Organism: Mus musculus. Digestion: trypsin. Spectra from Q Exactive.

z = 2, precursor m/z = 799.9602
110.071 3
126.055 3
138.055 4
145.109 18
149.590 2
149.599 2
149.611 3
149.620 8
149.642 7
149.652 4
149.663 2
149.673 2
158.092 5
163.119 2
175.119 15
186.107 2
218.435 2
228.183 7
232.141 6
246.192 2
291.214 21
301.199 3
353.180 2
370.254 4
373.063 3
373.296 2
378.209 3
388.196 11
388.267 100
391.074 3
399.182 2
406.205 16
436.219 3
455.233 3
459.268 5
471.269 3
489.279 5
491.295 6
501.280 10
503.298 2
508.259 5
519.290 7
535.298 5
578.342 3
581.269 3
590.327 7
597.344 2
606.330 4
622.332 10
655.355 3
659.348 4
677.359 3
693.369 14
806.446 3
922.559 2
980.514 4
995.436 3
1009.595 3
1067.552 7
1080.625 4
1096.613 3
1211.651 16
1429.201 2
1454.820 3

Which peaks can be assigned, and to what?
291.214: y1, 388.267: y2, 503.298: y3, 922.559: y5, 1009.595: y6, 1080.625: y7, 232.141: b1, 406.205: b3, 519.290: b4, 590.327: b5, 677.359: b6, 1096.613: b8, 1211.651: b9, 606.330: b9++, 370.254: y2-H2O, 388.196: b3-H2O, 501.280: b4-H2O, 659.348: b6-H2O, 378.209: a3, 491.295: a4, 535.298: internal FK(+144.10)D, 578.342: internal ASFK(+144.10), 622.332: internal SFK(+144.10)D, 145.109: intact tag

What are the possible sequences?
(+144.10)-SSSIASFK(+144.10)DPK(+144.10) (99%)

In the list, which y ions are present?
y1, y2, y3, y5, y6 and y7.